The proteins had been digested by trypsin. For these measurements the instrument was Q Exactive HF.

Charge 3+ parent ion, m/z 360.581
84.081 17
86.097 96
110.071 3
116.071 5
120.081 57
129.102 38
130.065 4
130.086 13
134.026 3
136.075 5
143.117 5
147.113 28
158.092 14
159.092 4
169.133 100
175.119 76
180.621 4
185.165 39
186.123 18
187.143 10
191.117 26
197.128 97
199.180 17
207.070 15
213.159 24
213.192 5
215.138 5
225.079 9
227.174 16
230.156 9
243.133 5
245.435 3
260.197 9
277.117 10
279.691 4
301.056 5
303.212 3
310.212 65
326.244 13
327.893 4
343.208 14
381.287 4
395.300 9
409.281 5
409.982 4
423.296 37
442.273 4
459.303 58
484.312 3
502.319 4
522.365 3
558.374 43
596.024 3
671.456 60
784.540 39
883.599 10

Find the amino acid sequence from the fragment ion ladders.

In neutral form, the 3+ precursor at m/z 360.581 has a mass of 1078.721 Da.

From a start of water plus a proton (19.018), the y ions read from the C-terminal end:
y1 175.119: +156.101 = R
y2 303.212: +128.093 = K
y ion 459.303: +156.091 = a gap that fits R, or G + V (order open)
y ion 558.374: +99.071 = V
y ion 671.456: +113.082 = L/I
y ion 784.540: +113.084 = L/I
From the end of the y ladder to the whole peptide (MH+): 295.19 = a gap (residues unknown)

b ladder, read from the N-terminal end, beginning with a proton (1.007):
b2 197.128: +196.121 = a gap that fits P + V (order open)
b4 409.281: +212.153 = a gap that fits L/I + V (order open)
b5 522.365: +113.084 = L/I

b 197.128 plus y 784.540 differs from the neutral mass plus two protons by 99.07 = V

The steps fix [196.121 Da]VLLV[156.091 Da]KR, where a mass stands for residues that they leave open. Read L as L or I.

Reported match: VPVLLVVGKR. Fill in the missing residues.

196.121 Da is VP, whose residues add up to 196.121.
156.091 Da is VG, whose residues add up to 156.090.
Calculated mass 1078.723 Da; observed 1078.721 Da.

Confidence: 0.99
Peaks accounted for: 84.081 [immonium K-NH3], 86.097 [immonium L/I], 158.092 [y1-NH3+], 169.133 [a2+], 175.119 [y1+], 180.621 [y3++], 185.165 [int VL-CO], 186.123 [int GK], 197.128 [b2+], 199.180 [int LL-CO], 213.159 [int VL], 227.174 [int LL], 230.156 [y4++], 279.691 [y5++], 303.212 [y2+], 310.212 [int PVL], 326.244 [int VLL], 343.208 [y3-NH3+], 381.287 [a4+], 409.281 [b4+], 423.296 [int PVLL], 442.273 [y4-NH3+], 459.303 [y4+], 522.365 [b5+], 558.374 [y5+], 671.456 [y6+], 784.540 [y7+]